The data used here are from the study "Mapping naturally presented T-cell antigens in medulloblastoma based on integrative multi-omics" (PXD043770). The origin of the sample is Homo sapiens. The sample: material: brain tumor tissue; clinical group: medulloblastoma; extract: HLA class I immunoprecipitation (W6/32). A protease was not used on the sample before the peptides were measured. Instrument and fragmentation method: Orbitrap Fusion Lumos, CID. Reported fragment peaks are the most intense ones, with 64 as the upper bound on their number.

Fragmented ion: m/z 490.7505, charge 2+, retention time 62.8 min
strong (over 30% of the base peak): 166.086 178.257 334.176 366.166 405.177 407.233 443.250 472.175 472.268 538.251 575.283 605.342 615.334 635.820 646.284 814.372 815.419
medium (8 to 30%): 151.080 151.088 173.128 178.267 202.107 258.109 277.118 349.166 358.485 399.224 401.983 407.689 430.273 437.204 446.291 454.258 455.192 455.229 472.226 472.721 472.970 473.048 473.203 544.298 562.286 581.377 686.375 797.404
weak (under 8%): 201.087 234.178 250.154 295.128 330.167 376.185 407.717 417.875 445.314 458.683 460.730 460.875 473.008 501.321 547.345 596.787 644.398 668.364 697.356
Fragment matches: y1 at 166.086, y2-H2O at 277.118, y2 at 295.128, b3 at 330.167, y3 at 366.166, y4 at 437.204, b4 at 443.250, y5 at 538.251, b5 at 544.298, b6 at 615.334, b7-H2O at 668.364, b7 at 686.375, b8-H2O at 797.404, b8 at 815.419
Rank 1: TEVITAAEF - 99%
Calculated mass: 979.4862 Da; Mass error: +0.2 ppm; Explained intensity: 29%; Bonds covered: 6 of 8
Apparently also in the isolation window: QEFPGSPAF, 2+, precursor 490.23. Ions: b2 at 258.109, y3 at 334.176, b3 at 405.177, y6 at 575.283, b6 at 646.284, b8 at 814.372